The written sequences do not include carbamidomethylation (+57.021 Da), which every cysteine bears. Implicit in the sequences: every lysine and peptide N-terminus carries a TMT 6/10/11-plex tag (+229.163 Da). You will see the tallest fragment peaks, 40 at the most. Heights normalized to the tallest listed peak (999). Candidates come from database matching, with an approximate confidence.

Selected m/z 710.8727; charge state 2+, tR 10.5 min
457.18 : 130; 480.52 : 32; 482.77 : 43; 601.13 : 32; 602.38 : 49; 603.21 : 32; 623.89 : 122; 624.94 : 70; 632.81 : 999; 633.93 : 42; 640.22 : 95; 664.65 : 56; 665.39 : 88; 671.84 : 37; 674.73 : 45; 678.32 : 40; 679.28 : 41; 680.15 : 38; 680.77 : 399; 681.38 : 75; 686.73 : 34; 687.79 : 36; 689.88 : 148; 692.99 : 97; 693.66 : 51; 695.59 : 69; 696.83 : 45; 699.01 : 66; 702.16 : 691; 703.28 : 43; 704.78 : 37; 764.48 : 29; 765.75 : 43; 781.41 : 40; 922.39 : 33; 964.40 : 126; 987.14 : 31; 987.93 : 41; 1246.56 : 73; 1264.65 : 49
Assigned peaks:
457.18	y4
781.41	y7
640.22	b3
964.40	b6
1246.56	b9
623.89	b9++
764.48	y7-NH3
702.16	p-H2O++
Plausible peptides:
#1 SYCPARPGQR (90%)
PTMs: only the fixed ones
Backbone bonds with an ion: 3 of 9
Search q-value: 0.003
Organism: Homo sapiens
Measured neutral mass: 1419.731 Da
Order taken from the database: S1-C3, P4-R6, P7-Q9

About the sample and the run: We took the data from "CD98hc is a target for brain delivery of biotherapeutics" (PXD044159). Taxonomy: Homo sapiens. Digestion was done with trypsin. Note that the data were acquired on Orbitrap Fusion with CID fragmentation. Expect fragment mass errors of up to 0.5 m/z.